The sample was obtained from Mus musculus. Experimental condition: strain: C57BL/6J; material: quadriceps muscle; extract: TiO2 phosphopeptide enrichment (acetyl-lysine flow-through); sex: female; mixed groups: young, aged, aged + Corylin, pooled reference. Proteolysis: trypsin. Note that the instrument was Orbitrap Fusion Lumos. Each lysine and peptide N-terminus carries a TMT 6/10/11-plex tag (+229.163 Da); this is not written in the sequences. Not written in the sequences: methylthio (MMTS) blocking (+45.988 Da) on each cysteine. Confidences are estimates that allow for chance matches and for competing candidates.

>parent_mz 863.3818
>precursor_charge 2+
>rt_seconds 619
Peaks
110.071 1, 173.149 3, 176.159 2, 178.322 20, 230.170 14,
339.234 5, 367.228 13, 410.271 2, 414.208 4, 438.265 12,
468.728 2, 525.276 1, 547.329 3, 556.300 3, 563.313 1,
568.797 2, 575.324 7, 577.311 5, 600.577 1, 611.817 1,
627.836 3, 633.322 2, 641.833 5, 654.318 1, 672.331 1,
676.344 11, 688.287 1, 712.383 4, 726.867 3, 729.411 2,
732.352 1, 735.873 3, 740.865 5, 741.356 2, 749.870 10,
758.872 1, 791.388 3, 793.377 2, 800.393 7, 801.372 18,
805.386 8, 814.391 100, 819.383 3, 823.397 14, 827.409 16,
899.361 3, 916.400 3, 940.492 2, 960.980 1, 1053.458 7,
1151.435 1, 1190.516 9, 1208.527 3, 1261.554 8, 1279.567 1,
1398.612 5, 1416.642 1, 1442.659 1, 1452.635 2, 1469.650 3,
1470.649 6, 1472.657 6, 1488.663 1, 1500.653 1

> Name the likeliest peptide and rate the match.
HAHHDLGRES(+79.97)EE
Certainty: confident, 99%

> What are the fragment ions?
110.071: immonium H, 230.170: whole tag, 339.234: a1, 367.228: b1, 410.271: a2, 438.265: b2, 547.329: a3, 568.797: b8-NH3++, 575.324: b3, 577.311: b8++, 633.322: b9-NH3++, 641.833: b9++, 676.344: b10-H3PO4++, 688.287: y6-H3PO4, 712.383: b4, 740.865: b11-H3PO4++, 801.372: y7-H3PO4, 814.391: precursor-H3PO4++, 827.409: b5, 916.400: y8-H3PO4, 940.492: b6, 1053.458: y9-H3PO4, 1151.435: y9, 1190.516: y10-H3PO4, 1261.554: y11-H3PO4

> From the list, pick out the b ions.
b1, b2, b3, b4, b5, b6, b8 and b9.

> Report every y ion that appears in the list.
y9.

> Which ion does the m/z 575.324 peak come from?
It is b3 at m/z 575.324: the first 3 residues (HAH), charge 1+.

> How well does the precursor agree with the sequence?
Against the calculated m/z of 863.3808, the error is +1.1 ppm.